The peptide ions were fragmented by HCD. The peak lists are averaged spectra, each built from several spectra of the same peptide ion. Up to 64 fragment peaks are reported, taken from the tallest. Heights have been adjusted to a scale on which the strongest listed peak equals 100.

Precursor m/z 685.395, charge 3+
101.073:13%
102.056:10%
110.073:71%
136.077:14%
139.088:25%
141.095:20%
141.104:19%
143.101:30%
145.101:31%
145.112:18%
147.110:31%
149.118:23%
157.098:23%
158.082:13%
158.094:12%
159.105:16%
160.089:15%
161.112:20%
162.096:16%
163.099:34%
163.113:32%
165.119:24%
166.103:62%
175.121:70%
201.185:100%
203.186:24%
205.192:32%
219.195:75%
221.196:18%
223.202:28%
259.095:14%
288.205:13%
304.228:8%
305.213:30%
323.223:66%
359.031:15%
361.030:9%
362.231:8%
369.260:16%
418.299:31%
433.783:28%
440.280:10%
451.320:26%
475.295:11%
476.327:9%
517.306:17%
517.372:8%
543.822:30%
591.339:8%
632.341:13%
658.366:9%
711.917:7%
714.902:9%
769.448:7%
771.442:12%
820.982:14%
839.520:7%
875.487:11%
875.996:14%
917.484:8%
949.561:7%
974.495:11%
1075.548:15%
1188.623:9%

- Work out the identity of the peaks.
  y(1) 175.121 | y(2) 288.205 | y(4) 517.306 | y(5) 632.341 | y(8) 917.484 | y(9) 974.495 | y(10) 1075.548 | y(11) 1188.623 | b(1)^2+ 369.260 | b(2)^2+ 433.783 | b(8)^2+ 711.917 | b(9)^2+ 769.448 | y(1)-NH3 158.094 | b(11)-NH3^2+ 875.487 | imm. Q 101.073 | imm. E 102.056 | tag ion 305.213 | b(11)-NH3^2+ isotope 875.996

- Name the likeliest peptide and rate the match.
  1) [iTRAQ8plex]-K[iTRAQ8plex]EITGGLDDTQLR - very strong, 99%

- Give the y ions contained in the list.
  y1, y2, y4, y5, y8, y9, y10 and y11.

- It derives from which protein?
  Protein YhgF (yhgF, P46837), residues 42 to 54.

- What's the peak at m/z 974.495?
  m/z 974.495: y(9), the last 9 residues (GGLDDTQLR), charge 1+.

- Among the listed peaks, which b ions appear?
  b1, b2, b8 and b9.